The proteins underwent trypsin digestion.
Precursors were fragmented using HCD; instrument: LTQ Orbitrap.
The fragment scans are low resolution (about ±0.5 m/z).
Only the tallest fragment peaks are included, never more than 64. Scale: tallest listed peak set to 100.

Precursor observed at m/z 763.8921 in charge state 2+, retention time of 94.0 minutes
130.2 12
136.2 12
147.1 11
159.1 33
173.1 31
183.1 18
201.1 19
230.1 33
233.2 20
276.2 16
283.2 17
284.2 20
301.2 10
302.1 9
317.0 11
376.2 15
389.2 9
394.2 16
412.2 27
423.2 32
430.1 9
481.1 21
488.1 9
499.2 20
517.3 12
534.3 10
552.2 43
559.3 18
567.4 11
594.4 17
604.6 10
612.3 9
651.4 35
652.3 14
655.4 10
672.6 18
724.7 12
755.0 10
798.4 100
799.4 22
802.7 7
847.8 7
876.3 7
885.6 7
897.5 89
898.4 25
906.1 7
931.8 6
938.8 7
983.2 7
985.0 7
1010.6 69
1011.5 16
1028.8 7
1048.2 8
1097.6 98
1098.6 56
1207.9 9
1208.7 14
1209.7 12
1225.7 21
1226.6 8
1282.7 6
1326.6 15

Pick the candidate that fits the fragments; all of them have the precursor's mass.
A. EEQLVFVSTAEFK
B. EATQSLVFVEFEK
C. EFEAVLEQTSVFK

Option B. Number of matched b and y ions: 2 for A, 16 for B and 1 for C.

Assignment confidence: 99%
Fragment matches: y1 147.1 | a2 173.1 | b2-H2O 183.1 | b2 201.1 | y2 276.2 | b3-H2O 284.2 | b3 302.1 | b4-H2O 412.2 | y3 423.2 | b4 430.1 | b5-H2O 499.2 | b5 517.3 | y4-H2O 534.3 | y4 552.2 | b6-H2O 612.3 | y5 651.4 | y5 isotope 652.3 | parent-H2O++ 755.0 | y6 798.4 | y6 isotope 799.4 | b8 876.3 | y7 897.5 | y7 isotope 898.4 | y8 1010.6 | y8 isotope 1011.5 | y9 1097.6 | y9 isotope 1098.6 | y10-NH3 1208.7 | y10-NH3 isotope 1209.7 | y10 1225.7 | y10 isotope 1226.6 | y11 1326.6